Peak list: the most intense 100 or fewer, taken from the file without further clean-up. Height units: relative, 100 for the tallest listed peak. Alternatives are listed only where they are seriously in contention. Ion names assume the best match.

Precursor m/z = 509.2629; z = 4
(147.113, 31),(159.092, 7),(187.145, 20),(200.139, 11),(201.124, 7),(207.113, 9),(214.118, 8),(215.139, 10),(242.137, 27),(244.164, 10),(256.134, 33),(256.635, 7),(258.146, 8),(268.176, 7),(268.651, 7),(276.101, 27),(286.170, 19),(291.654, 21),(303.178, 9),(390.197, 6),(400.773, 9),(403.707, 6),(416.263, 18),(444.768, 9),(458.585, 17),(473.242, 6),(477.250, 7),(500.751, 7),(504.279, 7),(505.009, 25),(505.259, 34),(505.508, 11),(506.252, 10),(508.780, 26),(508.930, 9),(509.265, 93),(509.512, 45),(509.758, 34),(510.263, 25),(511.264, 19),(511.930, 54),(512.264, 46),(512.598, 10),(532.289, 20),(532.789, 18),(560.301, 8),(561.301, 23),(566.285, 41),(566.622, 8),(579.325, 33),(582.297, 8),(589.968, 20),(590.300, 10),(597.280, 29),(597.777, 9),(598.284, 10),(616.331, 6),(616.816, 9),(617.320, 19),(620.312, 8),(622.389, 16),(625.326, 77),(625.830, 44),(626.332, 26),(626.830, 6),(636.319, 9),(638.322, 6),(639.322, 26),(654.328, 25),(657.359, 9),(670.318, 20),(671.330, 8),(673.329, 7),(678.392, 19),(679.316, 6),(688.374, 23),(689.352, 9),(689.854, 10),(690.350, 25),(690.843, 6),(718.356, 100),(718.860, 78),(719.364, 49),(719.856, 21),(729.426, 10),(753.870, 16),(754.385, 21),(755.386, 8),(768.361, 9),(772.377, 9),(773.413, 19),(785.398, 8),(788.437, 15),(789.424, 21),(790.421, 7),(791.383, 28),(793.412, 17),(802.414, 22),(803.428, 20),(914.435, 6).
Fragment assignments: 303.178 y2+ | 416.263 y3+ | 579.325 y4+ | 678.392 y5+ | 793.412 y6+ | 532.289 y8++ | 625.326 y9++ | 689.854 y10++ | 718.356 y11++ | 753.870 y12++ | 785.398 b7+ | 616.331 y9-H2O++ | 616.816 y9-NH3++ | 268.176 b2-NH3+ | 256.134 b4-NH3++ | 582.297 b5-NH3+ | 291.654 b5-NH3++ | 639.322 b6-NH3+ | 768.361 b7-NH3+ | 670.318 b11-NH3++ | 505.009 parent-NH3++++ | 509.265 parent++++ | 159.092 Imm-W | 256.635 b4-NH3++ M+1 | 505.259 parent-NH3++++ M+1 | 505.508 parent-NH3++++ M+2 | 509.512 parent++++ M+1 | 509.758 parent++++ M+2 | 532.789 y8++ M+1 | 625.830 y9++ M+1 | 626.332 y9++ M+2 | 626.830 y9++ M+3 | 718.860 y11++ M+1 | 719.364 y11++ M+2
Best candidate: KRNEAGEWNRDVYIRQ - 0.99
Molecular formula: C87H136N30O27
Precursor error: +1.7 ppm
Intensity explained: 48%
Protein: Voltage-dependent L-type calcium channel subunit beta-2 (CACNB2, Q08289)
Position in protein: 645-660
Protein's organism: Homo sapiens
Precursor neutral mass: 2033.022 Da
Order not shown by the fragments: K1-E4, N9-R10, R15-Q16

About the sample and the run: The analysed material came from Homo sapiens. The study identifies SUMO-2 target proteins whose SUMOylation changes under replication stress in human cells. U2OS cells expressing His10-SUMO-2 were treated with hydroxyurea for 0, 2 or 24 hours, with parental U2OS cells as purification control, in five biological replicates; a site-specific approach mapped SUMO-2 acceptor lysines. Sample details: strain: U2OS; treatment: untreated; time: 0 h; extract: His10-SUMO-2 conjugate purification (denaturing). Method used for fragmentation: HCD.